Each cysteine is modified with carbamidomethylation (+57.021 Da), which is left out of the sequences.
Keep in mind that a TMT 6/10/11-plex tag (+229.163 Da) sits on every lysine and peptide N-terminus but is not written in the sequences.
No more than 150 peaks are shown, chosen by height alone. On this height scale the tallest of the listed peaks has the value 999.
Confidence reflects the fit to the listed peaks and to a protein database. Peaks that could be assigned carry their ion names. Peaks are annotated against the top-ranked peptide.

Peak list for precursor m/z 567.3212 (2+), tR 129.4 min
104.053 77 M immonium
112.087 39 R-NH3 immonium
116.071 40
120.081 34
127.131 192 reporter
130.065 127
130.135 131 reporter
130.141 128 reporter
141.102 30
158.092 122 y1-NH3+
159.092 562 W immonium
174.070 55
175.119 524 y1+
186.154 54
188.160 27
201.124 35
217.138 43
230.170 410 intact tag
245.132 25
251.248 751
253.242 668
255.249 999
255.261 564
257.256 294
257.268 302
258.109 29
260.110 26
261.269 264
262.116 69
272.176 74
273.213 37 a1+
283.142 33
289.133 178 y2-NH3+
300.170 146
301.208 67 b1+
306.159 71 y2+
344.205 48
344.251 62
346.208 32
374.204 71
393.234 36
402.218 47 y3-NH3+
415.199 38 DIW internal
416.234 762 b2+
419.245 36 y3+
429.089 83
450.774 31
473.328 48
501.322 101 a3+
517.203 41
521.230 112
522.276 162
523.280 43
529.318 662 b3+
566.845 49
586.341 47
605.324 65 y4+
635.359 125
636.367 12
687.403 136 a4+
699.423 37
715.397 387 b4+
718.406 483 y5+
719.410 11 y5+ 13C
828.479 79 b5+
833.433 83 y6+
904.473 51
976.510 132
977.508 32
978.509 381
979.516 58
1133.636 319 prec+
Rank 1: ADIWLMR (confidence 0.50); else ADLWLMR (confidence 0.50)

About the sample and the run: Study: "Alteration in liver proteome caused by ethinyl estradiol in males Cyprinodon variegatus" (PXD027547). Taxonomy: Cyprinodon variegatus. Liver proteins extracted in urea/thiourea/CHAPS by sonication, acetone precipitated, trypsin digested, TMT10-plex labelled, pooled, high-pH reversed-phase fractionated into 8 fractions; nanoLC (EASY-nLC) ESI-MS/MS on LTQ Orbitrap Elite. Recorded for this sample: run type: fraction series; material: liver; sex: male; TMT mix: 5 ethinyl estradiol 100 ng/L pools and 5 solvent control (DMSO) pools; time: 7 days exposure. The proteins were cleaved with trypsin. Spectra from LTQ Orbitrap Elite.